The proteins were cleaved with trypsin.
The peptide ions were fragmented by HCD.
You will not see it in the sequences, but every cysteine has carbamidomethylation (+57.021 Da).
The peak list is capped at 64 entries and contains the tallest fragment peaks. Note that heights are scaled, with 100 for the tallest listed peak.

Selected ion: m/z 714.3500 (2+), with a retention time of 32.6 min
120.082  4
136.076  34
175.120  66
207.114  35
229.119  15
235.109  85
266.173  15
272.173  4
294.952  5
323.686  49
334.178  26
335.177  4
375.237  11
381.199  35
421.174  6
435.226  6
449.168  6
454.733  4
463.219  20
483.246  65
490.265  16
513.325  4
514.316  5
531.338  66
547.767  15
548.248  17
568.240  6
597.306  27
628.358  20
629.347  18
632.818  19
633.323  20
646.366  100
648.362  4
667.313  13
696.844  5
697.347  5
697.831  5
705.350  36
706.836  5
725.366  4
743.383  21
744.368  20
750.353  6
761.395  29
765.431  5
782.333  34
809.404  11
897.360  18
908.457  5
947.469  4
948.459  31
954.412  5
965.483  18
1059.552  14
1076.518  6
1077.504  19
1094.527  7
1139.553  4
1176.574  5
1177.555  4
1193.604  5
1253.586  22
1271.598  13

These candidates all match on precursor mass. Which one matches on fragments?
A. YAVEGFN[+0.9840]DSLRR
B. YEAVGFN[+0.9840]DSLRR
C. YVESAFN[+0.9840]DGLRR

Result: A, YAVEGFN[+0.9840]DSLRR. Matched ions (b and y): 21 for A, 15 for B and 3 for C.

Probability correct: 0.99
Peak identities: {"120.082": "Imm-F", "136.076": "Imm-Y", "175.120": "y1", "207.114": "a2", "229.119": "internal VE", "235.109": "b2", "334.178": "b3", "381.199": "y6 2+", "435.226": "a4", "449.168": "internal EGFN[+0.9840]", "454.733": "y7 2+", "463.219": "b4", "483.246": "y8 2+", "513.325": "y4-H2O", "514.316": "y4-NH3", "531.338": "y4", "547.767": "y9 2+", "597.306": "y10 2+", "628.358": "y5-H2O", "629.347": "y5-NH3", "632.818": "y11 2+", "633.323": "y11 2+ isotope", "646.366": "y5", "667.313": "b6", "705.350": "precursor-H2O 2+", "743.383": "y6-H2O", "744.368": "y6-NH3", "761.395": "y6", "782.333": "b7", "897.360": "b8", "908.457": "y7", "947.469": "y8-H2O", "948.459": "y8-NH3", "965.483": "y8", "1076.518": "y9-H2O", "1077.504": "y9-NH3", "1094.527": "y9", "1176.574": "y10-NH3", "1193.604": "y10", "1253.586": "b11"}